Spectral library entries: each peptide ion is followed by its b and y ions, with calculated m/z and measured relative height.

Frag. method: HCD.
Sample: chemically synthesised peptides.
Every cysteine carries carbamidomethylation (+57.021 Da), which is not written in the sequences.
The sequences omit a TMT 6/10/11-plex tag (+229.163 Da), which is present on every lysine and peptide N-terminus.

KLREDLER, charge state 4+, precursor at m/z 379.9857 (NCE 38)
175.119 -> 1.00 = y1,
286.209 -> 0.07 = b3³⁺,
294.218 -> 0.46 = b1²⁺,
304.162 -> 0.44 = y2,
329.223 -> 0.07 = b4³⁺,
350.760 -> 0.24 = b2²⁺,
367.566 -> 0.71 = b5³⁺,
405.260 -> 0.06 = b6³⁺,
417.246 -> 0.74 = y3,
448.275 -> 0.23 = b7³⁺,
465.754 -> 0.09 = y7²⁺,
532.273 -> 0.23 = y4,
550.845 -> 0.07 = b5²⁺,
661.315 -> 0.24 = y5

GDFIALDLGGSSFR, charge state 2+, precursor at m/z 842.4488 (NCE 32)
175.119 -> 0.18 = y1,
287.192 -> 0.06 = b1,
322.187 -> 0.03 = y2,
402.219 -> 0.51 = b2,
409.219 -> 0.02 = y3,
496.251 -> 0.02 = y4,
549.287 -> 0.23 = b3,
553.273 -> 0.03 = y5,
610.294 -> 0.08 = y6,
662.371 -> 0.28 = b4,
723.378 -> 1.00 = y7,
733.408 -> 0.23 = b5,
838.405 -> 0.12 = y8,
846.492 -> 0.13 = b6,
951.489 -> 0.10 = y9,
961.519 -> 0.75 = b7,
1022.527 -> 0.22 = y10,
1074.603 -> 0.07 = b8,
1131.625 -> 0.04 = b9,
1135.611 -> 0.09 = y11,
1188.646 -> 0.03 = b10,
1275.678 -> 0.03 = b11,
1282.679 -> 0.25 = y12,
1362.710 -> 0.03 = b12,
1397.706 -> 0.03 = y13,
1509.779 -> 0.03 = b13

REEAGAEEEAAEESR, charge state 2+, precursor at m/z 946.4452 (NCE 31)
175.119 -> 0.30 = y1,
262.151 -> 1.00 = y2,
386.271 -> 0.26 = b1,
391.194 -> 0.39 = y3,
515.314 -> 0.14 = b2,
520.236 -> 0.05 = y4,
591.273 -> 0.03 = y5,
615.794 -> 0.08 = b9²⁺,
644.357 -> 0.35 = b3,
651.312 -> 0.11 = b10²⁺,
662.310 -> 0.42 = y6,
686.831 -> 0.09 = b11²⁺,
715.394 -> 0.08 = b4,
751.352 -> 0.14 = b12²⁺,
791.353 -> 0.24 = y7,
815.873 -> 0.16 = b13²⁺,
843.452 -> 0.06 = b6,
920.396 -> 0.34 = y8,
972.495 -> 0.26 = b7,
1049.438 -> 0.05 = y9,
1101.537 -> 0.26 = b8,
1120.475 -> 0.04 = y10,
1177.497 -> 0.10 = y11,
1230.580 -> 0.39 = b9,
1248.534 -> 0.40 = y12,
1301.617 -> 0.06 = b10,
1372.654 -> 0.08 = b11,
1377.576 -> 0.14 = y13,
1501.697 -> 0.26 = b12,
1506.619 -> 0.25 = y14,
1630.739 -> 0.46 = b13,
1717.771 -> 0.11 = b14

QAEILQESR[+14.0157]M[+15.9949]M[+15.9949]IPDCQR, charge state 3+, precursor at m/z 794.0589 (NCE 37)
175.119 -> 0.29 = y1,
303.178 -> 0.05 = y2,
338.148 -> 0.07 = y5²⁺,
358.229 -> 0.33 = b1,
429.266 -> 0.13 = b2,
463.208 -> 1.00 = y3,
558.308 -> 0.42 = b3,
578.235 -> 0.03 = y4,
649.867 -> 0.11 = b9²⁺,
670.299 -> 0.05 = y10²⁺,
671.393 -> 0.45 = b4,
675.288 -> 0.53 = y5,
723.385 -> 0.07 = b10²⁺,
784.477 -> 0.29 = b5,
788.372 -> 0.15 = y6,
796.902 -> 0.04 = b11²⁺,
853.444 -> 0.03 = b12²⁺,
912.535 -> 0.16 = b6,
959.484 -> 0.07 = b14²⁺,
1041.578 -> 0.23 = b7,
1128.610 -> 0.07 = b8

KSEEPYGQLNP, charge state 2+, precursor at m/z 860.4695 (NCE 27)
116.071 -> 0.01 = y1,
230.114 -> 0.03 = y2,
587.428 -> 0.01 = b1,
596.834 -> 0.03 = b6²⁺,
625.345 -> 0.02 = b7²⁺,
689.374 -> 0.28 = b8²⁺,
745.916 -> 0.44 = b9²⁺,
788.394 -> 0.03 = y7,
802.938 -> 1.00 = b10²⁺,
932.545 -> 0.05 = b4,
1192.661 -> 0.02 = b6,
1249.683 -> 0.01 = b7,
1377.741 -> 0.03 = b8,
1490.826 -> 0.03 = b9

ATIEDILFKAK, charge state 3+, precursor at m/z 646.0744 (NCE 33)
301.207 -> 0.20 = b1,
376.276 -> 0.19 = y1,
402.255 -> 0.09 = b2,
402.789 -> 0.11 = y3²⁺,
447.313 -> 0.22 = y2,
476.323 -> 0.22 = y4²⁺,
515.339 -> 0.08 = b3,
532.865 -> 0.17 = y5²⁺,
589.407 -> 1.00 = y6²⁺,
646.921 -> 0.09 = y7²⁺,
711.442 -> 0.08 = y8²⁺,
745.455 -> 0.14 = b9²⁺,
759.409 -> 0.30 = b5,
767.984 -> 0.06 = y9²⁺,
780.974 -> 0.07 = b10²⁺,
804.571 -> 0.04 = y3,
818.508 -> 0.12 = y10²⁺,
872.493 -> 0.06 = b6,
951.639 -> 0.04 = y4,
985.577 -> 0.04 = b7,
1064.723 -> 0.02 = y5,
1132.645 -> 0.01 = b8

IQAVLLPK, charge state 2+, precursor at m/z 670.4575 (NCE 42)
343.254 -> 0.30 = b1,
376.276 -> 0.18 = y1,
471.313 -> 0.36 = b2,
473.328 -> 1.00 = y2,
542.350 -> 0.39 = b3,
586.413 -> 0.13 = y3,
641.418 -> 0.40 = b4,
699.497 -> 0.07 = y4,
754.502 -> 0.32 = b5,
798.565 -> 0.02 = y5,
867.586 -> 0.10 = b6,
869.602 -> 0.02 = y6,
997.661 -> 0.01 = y7

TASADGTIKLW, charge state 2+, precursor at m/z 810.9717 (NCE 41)
205.097 -> 0.03 = y1,
318.181 -> 0.02 = y2,
331.218 -> 0.65 = b1,
402.255 -> 0.47 = b2,
489.287 -> 0.58 = b3,
560.324 -> 0.26 = b4,
652.385 -> 0.43 = b9²⁺,
675.351 -> 1.00 = b5,
675.439 -> 0.24 = y3,
708.927 -> 0.07 = b10²⁺,
732.373 -> 0.31 = b6,
788.523 -> 0.13 = y4,
833.420 -> 0.64 = b7,
889.571 -> 0.03 = y5,
1061.619 -> 0.08 = y7,
1132.656 -> 0.05 = y8,
1219.688 -> 0.05 = y9,
1290.725 -> 0.05 = y10

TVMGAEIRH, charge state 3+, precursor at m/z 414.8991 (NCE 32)
156.077 -> 0.13 = y1,
213.135 -> 0.04 = y3²⁺,
277.656 -> 0.03 = y4²⁺,
312.178 -> 0.10 = y2,
313.174 -> 0.06 = y5²⁺,
331.218 -> 0.35 = b1,
341.685 -> 0.05 = y6²⁺,
407.205 -> 0.02 = y7²⁺,
425.262 -> 0.32 = y3,
430.286 -> 1.00 = b2,
544.310 -> 0.08 = b8²⁺,
554.305 -> 0.27 = y4,
561.327 -> 0.16 = b3,
618.348 -> 0.38 = b4,
625.342 -> 0.13 = y5,
682.363 -> 0.42 = y6,
689.385 -> 0.10 = b5,
813.404 -> 0.03 = y7,
818.428 -> 0.03 = b6

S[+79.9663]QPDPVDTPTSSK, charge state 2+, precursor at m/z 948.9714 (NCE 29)
376.276 -> 0.17 = y1,
397.169 -> 0.32 = b1,
463.308 -> 0.11 = y2,
525.227 -> 0.15 = b2,
550.340 -> 0.14 = y3,
580.822 -> 0.03 = y9²⁺,
638.335 -> 0.02 = y10²⁺,
651.387 -> 0.03 = y4,
686.862 -> 0.03 = y11²⁺,
737.307 -> 0.78 = b4,
748.440 -> 0.58 = y5,
849.488 -> 0.86 = y6,
933.428 -> 0.07 = b6,
964.515 -> 0.24 = y7,
1048.455 -> 0.25 = b7,
1063.583 -> 0.02 = y8,
1149.503 -> 0.01 = b8,
1160.636 -> 1.00 = y9,
1275.663 -> 0.02 = y10,
1372.716 -> 0.32 = y11,
1500.774 -> 0.03 = y12